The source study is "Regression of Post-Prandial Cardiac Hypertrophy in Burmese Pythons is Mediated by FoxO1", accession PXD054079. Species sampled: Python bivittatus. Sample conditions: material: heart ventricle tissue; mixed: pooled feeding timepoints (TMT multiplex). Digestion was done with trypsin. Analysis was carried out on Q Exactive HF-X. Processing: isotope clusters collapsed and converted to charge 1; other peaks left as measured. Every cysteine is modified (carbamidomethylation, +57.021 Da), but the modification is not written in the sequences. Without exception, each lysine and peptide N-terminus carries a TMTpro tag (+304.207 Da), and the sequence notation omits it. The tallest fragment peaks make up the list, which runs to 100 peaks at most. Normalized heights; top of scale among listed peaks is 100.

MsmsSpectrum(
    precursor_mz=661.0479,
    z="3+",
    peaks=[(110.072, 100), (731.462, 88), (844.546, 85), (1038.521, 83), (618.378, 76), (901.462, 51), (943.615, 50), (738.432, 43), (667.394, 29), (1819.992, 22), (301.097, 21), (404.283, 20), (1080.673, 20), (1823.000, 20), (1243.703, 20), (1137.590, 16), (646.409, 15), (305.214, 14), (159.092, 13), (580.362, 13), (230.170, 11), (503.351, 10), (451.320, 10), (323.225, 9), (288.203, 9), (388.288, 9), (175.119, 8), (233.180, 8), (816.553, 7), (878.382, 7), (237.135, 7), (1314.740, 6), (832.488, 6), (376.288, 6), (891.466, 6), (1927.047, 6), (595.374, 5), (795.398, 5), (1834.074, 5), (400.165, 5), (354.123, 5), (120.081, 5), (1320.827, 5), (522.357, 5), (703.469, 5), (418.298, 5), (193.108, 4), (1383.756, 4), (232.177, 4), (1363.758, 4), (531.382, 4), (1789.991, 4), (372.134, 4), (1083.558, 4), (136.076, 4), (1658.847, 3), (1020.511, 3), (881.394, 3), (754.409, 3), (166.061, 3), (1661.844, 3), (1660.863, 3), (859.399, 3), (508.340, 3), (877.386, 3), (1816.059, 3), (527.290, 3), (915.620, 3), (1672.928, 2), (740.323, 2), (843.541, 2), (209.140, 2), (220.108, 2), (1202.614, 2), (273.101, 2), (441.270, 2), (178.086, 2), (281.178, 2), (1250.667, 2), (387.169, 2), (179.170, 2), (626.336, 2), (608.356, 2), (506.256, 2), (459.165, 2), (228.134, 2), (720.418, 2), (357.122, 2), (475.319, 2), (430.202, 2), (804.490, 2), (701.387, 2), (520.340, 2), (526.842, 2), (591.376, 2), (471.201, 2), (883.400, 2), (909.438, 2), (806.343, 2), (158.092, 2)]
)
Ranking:
#1 VVDLLVHM(+31.99)ASKE, probability 0.90
Mods: dioxidation on M8; Chemical formula: C75[13C]14H151N17[15N]4O26S; Calculated mass: 1980.1211 Da; Bonds covered: 11 of 11; Source protein: Glyceraldehyde-3-phosphate dehydrogenase (GAPDH, A0A9F2QX93); Position in protein: 322-333; Taxon: Python bivittatus; Neutral mass: 1980.122 Da
Annotation:
- imm(H), 110.072
- internal VH-28, 209.140
- internal VH, 237.135
- internal HM(+31.99)-28, 273.101
- internal HM(+31.99), 301.097
- intact tag, 305.214
- internal HM(+31.99)A, 372.134
- a1, 376.288
- internal VHM(+31.99), 400.165
- b1, 404.283
- internal VDLL, 441.270
- internal HM(+31.99)AS, 459.165
- internal VHM(+31.99)A, 471.201
- b2, 503.351
- internal SK, 520.340
- y2, 580.362
- internal ASK, 591.376
- b3, 618.378
- y3, 667.394
- b10^2, 701.387
- a4, 703.469
- y4-18, 720.418
- b4, 731.462
- y4, 738.432
- internal M(+31.99)ASK, 754.409
- a5, 816.553
- b5, 844.546
- y5, 901.462
- a6, 915.620
- b6, 943.615
- y6-18, 1020.511
- y6, 1038.521
- b7, 1080.673
- y7, 1137.590
- b8, 1243.703
- y8, 1250.667
- b9, 1314.740
- y9, 1363.758
- b10-18, 1383.756
- b11-18, 1816.059
- b11, 1834.074